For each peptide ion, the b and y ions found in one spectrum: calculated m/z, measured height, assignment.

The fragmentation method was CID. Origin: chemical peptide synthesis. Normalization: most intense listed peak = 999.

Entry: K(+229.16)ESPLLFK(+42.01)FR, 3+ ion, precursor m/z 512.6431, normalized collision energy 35
175.119 = 20 y1, 320.184 = 60 y4^2+, 322.187 = 140 y2, 336.200 = 50 b4^2+, 376.726 = 90 y5^2+
392.742 = 170 b5^2+, 449.284 = 999 b6^2+, 481.795 = 340 y7^2+, 487.308 = 110 b2, 492.293 = 160 y3
522.818 = 180 b7^2+, 525.311 = 80 y8^2+, 574.340 = 130 b3, 607.871 = 250 b8^2+, 639.361 = 440 y4
681.405 = 120 b9^2+, 752.445 = 160 y5, 784.477 = 60 b5, 865.529 = 20 y6, 897.561 = 20 b6

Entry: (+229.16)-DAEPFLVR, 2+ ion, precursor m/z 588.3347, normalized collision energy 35
175.119 = 90 y1, 274.187 = 30 y2, 345.197 = 220 b1, 380.721 = 10 y6^2+, 387.271 = 40 y3
416.234 = 100 b2, 545.277 = 949 b3, 631.393 = 999 y5, 642.330 = 30 b4, 760.435 = 70 y6
789.398 = 350 b5, 831.472 = 310 y7, 902.482 = 360 b6, 1001.551 = 320 b7

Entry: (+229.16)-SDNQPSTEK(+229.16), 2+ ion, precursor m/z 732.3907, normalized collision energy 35
317.202 = 110 b1, 376.276 = 290 y1, 395.729 = 10 y5^2+, 432.229 = 769 b2, 505.318 = 110 y2
516.780 = 20 y7^2+, 546.272 = 200 b3, 606.366 = 80 y3, 674.331 = 789 b4, 693.398 = 90 y4
771.383 = 30 b5, 790.451 = 999 y5, 858.415 = 80 b6, 918.509 = 50 y6, 959.463 = 60 b7
1032.552 = 659 y7, 1088.506 = 210 b8, 1147.579 = 90 y8

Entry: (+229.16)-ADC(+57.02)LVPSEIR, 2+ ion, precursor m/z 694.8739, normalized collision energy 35
288.203 = 450 y2, 301.207 = 80 b1, 416.234 = 519 b2, 417.246 = 50 y3, 504.278 = 10 y4
576.265 = 140 b3, 601.330 = 390 y5, 689.349 = 70 b4, 700.399 = 30 y6, 788.417 = 999 b5
813.483 = 60 y7, 885.470 = 20 b6, 972.502 = 40 b7, 973.514 = 629 y8, 1088.541 = 140 y9
1101.545 = 559 b8, 1214.629 = 130 b9

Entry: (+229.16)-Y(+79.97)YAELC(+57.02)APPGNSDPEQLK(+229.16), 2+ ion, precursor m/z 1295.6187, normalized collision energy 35
376.276 = 40 y1, 473.200 = 50 b1, 489.360 = 30 y2, 617.418 = 70 y3, 636.263 = 40 b2
705.875 = 10 y11^2+, 707.300 = 50 b3, 746.461 = 10 y4, 836.343 = 160 b4, 843.514 = 999 y5
942.472 = 10 y15^2+, 949.427 = 180 b5, 958.541 = 40 y6, 1045.573 = 70 y7, 1059.522 = 10 y17^2+
1109.458 = 210 b6, 1159.616 = 40 y8, 1180.495 = 679 b7, 1216.637 = 140 y9, 1277.547 = 110 b8
1313.690 = 50 y10, 1410.743 = 619 y11, 1431.622 = 10 b10, 1481.780 = 110 y12, 1545.665 = 40 b11
1632.697 = 10 b12, 1641.810 = 80 y13, 1747.724 = 360 b13, 1754.894 = 50 y14, 1883.937 = 20 y15
1973.819 = 20 b15

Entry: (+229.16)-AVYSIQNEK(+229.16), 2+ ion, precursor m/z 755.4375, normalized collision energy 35
301.207 = 529 b1, 376.276 = 440 y1, 400.276 = 619 b2, 505.318 = 200 y2, 563.339 = 609 b3
619.361 = 500 y3, 650.371 = 509 b4, 747.420 = 519 y4, 763.455 = 190 b5, 860.504 = 360 y5
891.514 = 360 b6, 947.536 = 719 y6, 1005.557 = 150 b7, 1110.599 = 999 y7, 1134.599 = 390 b8
1209.668 = 480 y8

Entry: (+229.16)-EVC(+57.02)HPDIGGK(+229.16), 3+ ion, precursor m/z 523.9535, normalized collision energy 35
302.205 = 20 y4^2+, 359.213 = 20 b1, 376.276 = 40 y1, 378.189 = 200 b4^2+, 408.245 = 679 y6^2+
426.715 = 20 b5^2+, 433.297 = 170 y2, 458.281 = 40 b2, 476.774 = 20 y7^2+, 484.229 = 999 b6^2+
490.319 = 779 y3, 540.771 = 240 b7^2+, 569.282 = 120 b8^2+, 597.792 = 30 b9^2+, 603.403 = 440 y4
606.324 = 20 y9^2+, 618.312 = 220 b3, 718.430 = 140 y5, 755.371 = 749 b4, 815.482 = 200 y6

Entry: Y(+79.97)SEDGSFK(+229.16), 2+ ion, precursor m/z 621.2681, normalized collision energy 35
331.069 = 430 b2, 376.276 = 839 y1, 456.237 = 140 y6^2+, 460.112 = 80 b3, 499.753 = 90 y7^2+
523.344 = 999 y2, 575.138 = 360 b4, 610.376 = 210 y3, 632.160 = 50 b5, 667.398 = 639 y4
719.192 = 200 b6, 782.425 = 579 y5, 866.260 = 250 b7, 911.467 = 90 y6

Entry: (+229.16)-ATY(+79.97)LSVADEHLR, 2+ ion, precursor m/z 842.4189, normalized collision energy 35
288.203 = 20 y2, 301.207 = 120 b1, 402.255 = 70 b2, 425.262 = 240 y3, 520.280 = 10 y9^2+
554.305 = 999 y4, 645.285 = 50 b3, 669.331 = 160 y5, 692.319 = 20 y11^2+, 698.821 = 120 b10^2+
740.369 = 260 y6, 755.363 = 90 b11^2+, 758.369 = 140 b4, 926.469 = 340 y8, 944.469 = 90 b6
1015.506 = 170 b7, 1039.553 = 110 y9, 1130.533 = 929 b8, 1259.576 = 200 b9, 1282.583 = 50 y10
1383.630 = 170 y11, 1396.635 = 50 b10, 1509.719 = 110 b11

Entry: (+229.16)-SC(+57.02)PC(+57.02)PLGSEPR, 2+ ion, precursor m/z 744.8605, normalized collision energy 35
272.172 = 500 y2, 273.138 = 50 y5^2+, 317.202 = 100 b1, 401.214 = 20 y3, 477.233 = 260 b2
488.246 = 20 y4, 545.268 = 100 y5, 574.286 = 10 b3, 586.763 = 20 y10^2+, 658.352 = 30 y6
734.316 = 130 b4, 755.405 = 140 y7, 915.435 = 50 y8, 944.453 = 190 b6, 1001.475 = 80 b7
1012.488 = 599 y9, 1088.507 = 110 b8, 1172.519 = 170 y10, 1217.549 = 999 b9, 1314.602 = 40 b10

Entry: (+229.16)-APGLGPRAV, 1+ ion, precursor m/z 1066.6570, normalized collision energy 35
301.207 = 78 b1, 345.224 = 13 y3, 398.260 = 26 b2, 442.277 = 78 y4, 455.282 = 169 b3
499.299 = 104 y5, 568.366 = 545 b4, 612.383 = 117 y6, 625.387 = 454 b5, 669.404 = 39 y7
722.440 = 26 b6, 766.457 = 999 y8, 878.541 = 843 b7, 949.578 = 467 b8